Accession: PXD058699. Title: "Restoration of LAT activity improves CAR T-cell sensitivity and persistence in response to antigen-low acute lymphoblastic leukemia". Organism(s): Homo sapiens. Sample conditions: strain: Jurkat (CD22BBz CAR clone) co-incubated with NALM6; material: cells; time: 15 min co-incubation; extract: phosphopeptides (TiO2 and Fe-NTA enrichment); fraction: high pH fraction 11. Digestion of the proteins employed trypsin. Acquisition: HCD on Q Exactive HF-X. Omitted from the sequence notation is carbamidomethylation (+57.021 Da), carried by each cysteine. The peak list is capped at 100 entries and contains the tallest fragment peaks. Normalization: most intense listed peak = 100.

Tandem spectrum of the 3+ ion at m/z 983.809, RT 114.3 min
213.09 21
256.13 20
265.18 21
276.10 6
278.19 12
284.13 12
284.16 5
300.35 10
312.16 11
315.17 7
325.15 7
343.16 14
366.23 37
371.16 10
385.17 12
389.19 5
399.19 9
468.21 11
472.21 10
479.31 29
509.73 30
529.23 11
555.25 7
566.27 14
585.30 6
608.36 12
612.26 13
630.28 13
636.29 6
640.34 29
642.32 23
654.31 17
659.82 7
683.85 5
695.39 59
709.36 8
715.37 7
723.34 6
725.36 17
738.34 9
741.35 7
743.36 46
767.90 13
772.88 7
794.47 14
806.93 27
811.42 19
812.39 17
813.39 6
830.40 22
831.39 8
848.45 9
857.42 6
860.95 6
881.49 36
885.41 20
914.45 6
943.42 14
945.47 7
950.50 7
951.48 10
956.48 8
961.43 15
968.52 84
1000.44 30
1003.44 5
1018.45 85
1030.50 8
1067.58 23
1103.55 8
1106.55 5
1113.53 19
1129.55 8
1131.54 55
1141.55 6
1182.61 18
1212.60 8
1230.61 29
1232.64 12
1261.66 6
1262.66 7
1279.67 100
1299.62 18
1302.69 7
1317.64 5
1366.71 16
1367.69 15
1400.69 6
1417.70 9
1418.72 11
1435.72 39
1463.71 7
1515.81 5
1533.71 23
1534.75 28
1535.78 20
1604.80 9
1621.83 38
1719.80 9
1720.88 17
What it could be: {"TPGESSAISMGIVSVS[Phospho]SPDVSSVSELTNK[Label:2H(4)]": "75%", "TPGESSAISMGIVSVSS[Phospho]PDVSSVSELTNK[Label:2H(4)]": "20%"}
Protein match: E3 ubiquitin-protein ligase HECTD1 (HECTD1, Q9ULT8); Protein positions: 1472-1500; Species: Homo sapiens; Precursor neutral mass: 2948.405 Da
Marked peaks (best match): int PD = 213.09, b3 = 256.13, y2 = 265.18, int SMG = 276.10, int PGE = 284.13, int PDV = 312.16, y3 = 366.23, int PGES = 371.16, b4 = 385.17, int ISMG = 389.19, int SPDV = 399.19, b5 = 472.21, y4 = 479.31, int PGESSA = 529.23, y5 = 608.36, b7-H2O = 612.26, b7 = 630.28, y12²⁺ = 640.34, y13²⁺ = 683.85, y6 = 695.39, a8 = 715.37, b8-H2O = 725.36, b8 = 743.36, y15-H3PO4²⁺ = 767.90, y16-H3PO4²⁺ = 811.42, b9 = 830.40, y17-H3PO4²⁺ = 860.95, y8 = 881.49, b10-H2O = 943.42, b10 = 961.43, y9 = 968.52, b11-H2O = 1000.44, b11 = 1018.45, y10 = 1067.58, a12 = 1103.55, b12-H2O = 1113.53, b12 = 1131.54, y11 = 1182.61, b13-H2O = 1212.60, b13 = 1230.61, y12-H2O = 1261.66, y12-NH3 = 1262.66, y12 = 1279.67, b14-H2O = 1299.62, b14 = 1317.64, y13 = 1366.71, y14-H3PO4 = 1435.72, y14 = 1533.71, y16-H3PO4 = 1621.83, y16 = 1719.80